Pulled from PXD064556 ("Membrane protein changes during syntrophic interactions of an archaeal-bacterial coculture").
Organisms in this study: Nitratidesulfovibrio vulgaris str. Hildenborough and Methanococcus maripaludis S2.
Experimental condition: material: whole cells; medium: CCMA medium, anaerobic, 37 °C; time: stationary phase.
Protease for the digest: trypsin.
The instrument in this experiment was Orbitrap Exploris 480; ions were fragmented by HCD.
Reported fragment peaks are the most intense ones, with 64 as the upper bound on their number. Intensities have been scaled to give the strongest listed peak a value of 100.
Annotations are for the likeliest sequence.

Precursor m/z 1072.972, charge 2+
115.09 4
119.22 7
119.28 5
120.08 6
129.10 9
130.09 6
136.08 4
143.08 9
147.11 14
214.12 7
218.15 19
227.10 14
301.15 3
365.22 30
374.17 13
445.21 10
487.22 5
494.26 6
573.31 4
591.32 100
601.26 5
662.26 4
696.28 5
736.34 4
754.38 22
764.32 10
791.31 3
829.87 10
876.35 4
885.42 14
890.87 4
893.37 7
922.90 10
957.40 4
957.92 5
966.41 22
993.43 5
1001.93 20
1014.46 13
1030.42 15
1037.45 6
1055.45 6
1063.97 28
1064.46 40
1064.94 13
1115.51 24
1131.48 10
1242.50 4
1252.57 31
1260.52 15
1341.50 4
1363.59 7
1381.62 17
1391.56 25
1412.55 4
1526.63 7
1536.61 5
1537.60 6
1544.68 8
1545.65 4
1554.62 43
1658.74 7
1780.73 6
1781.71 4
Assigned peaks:
| m/z | ion |
|---|---|
| 591.32 | y5 |
| 1554.62 | b14 |
| 1064.46 | parent-NH3 2+ |
| 1252.57 | y10 |
| 365.22 | y3 |
| 1063.97 | parent-H2O 2+ |
| 1391.56 | b13 |
| 1115.51 | y9 |
| 754.38 | y6 |
| 966.41 | y16 2+ |
| 1001.93 | y17 2+ |
| 218.15 | y2 |
| 1381.62 | y11 |
| 1030.42 | b10 |
| 1260.52 | b12 |
| 885.42 | y7 |
| 227.10 | internal PE |
| 147.11 | y1 |
| 374.17 | internal PEF |
| 1014.46 | y8 |
| 445.21 | internal PEFA |
| 764.32 | b8 |
| 1131.48 | b11 |
| 829.87 | y13 2+ |
| 922.90 | y15 2+ |
| 129.10 | y1-H2O |
| 143.08 | b2 |
| 1544.68 | y12 |
| 893.37 | b9 |
| 1526.63 | a14 |
| 1363.59 | y11-H2O |
| 1658.74 | y13 |
| 214.12 | b3 |
| 1780.73 | b16 |
| 1037.45 | y18 2+ |
| 494.26 | y4 |
| 130.09 | y1-NH3 |
| 120.08 | immonium F |
| 1537.60 | b14-NH3 |
| 993.43 | y17-NH3 2+ |
| 487.22 | b6 |
| 696.28 | b13 2+ |
| 1536.61 | b14-H2O |
| 601.26 | b7 |
| 573.31 | y5-H2O |
| 1242.50 | b12-H2O |
| 115.09 | a2 |
| 136.08 | immonium Y |
| 890.87 | b16 2+ |
| 301.15 | b4 |
Suggested sequence: AAASGENYEHTEMYPEFAK 0.99
Formula: C94H133N23O33S | Share of listed intensity explained: 91% | Bonds covered: 17 of 18 | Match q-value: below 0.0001 | Precursor neutral mass: 2143.929 Da | Order not shown by the fragments: G5-E6